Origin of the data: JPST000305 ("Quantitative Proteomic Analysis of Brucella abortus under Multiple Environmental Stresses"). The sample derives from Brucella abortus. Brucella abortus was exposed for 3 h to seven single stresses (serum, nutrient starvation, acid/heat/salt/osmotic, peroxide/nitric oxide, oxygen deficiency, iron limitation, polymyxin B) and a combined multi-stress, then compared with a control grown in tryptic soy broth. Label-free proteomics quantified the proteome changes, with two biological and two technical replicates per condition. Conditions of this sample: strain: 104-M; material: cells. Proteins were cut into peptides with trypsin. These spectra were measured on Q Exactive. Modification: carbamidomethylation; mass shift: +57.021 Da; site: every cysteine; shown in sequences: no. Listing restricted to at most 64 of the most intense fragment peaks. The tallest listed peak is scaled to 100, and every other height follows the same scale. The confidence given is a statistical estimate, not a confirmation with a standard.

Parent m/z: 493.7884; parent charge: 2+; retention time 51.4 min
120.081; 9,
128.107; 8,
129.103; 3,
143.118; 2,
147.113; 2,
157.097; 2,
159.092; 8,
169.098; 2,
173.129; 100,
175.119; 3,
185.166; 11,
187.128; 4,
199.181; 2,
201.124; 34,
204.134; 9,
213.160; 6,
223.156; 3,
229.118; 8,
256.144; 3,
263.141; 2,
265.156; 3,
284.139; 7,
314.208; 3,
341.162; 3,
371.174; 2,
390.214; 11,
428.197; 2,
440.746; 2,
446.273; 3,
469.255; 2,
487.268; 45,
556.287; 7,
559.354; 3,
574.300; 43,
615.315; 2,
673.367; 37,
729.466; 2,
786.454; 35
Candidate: SIIVSPWGK, probability 0.99
Modified residues: none
Formula: C47H75N11O12
Monoisotopic mass: 985.5597 Da
Explained intensity: 86%
Cleavages seen: 7 of 8
Protein: Carbon-nitrogen hydrolase family protein (BruAb1_1854, Q57B17)
Organism: Brucella abortus
Measured neutral mass: 985.562 Da
Peptide ends: one end was not made by the enzyme
Order not shown by the fragments: S1-I2
Ions assigned: y1-H2O+ 129.10 | y1+ 147.11 | imm. W 159.09 | a2+ 173.13 | internal-IV-CO 185.17 | b2+ 201.12 | y2+ 204.13 | internal-IV 213.16 | internal-PW-CO 256.14 | internal-PW 284.14 | b3+ 314.21 | internal-PWG 341.16 | internal-SPW 371.17 | y3+ 390.21 | internal-SPWG 428.20 | y4-H2O+ 469.26 | y4+ 487.27 | y5-H2O+ 556.29 | y5+ 574.30 | y6+ 673.37 | y7+ 786.45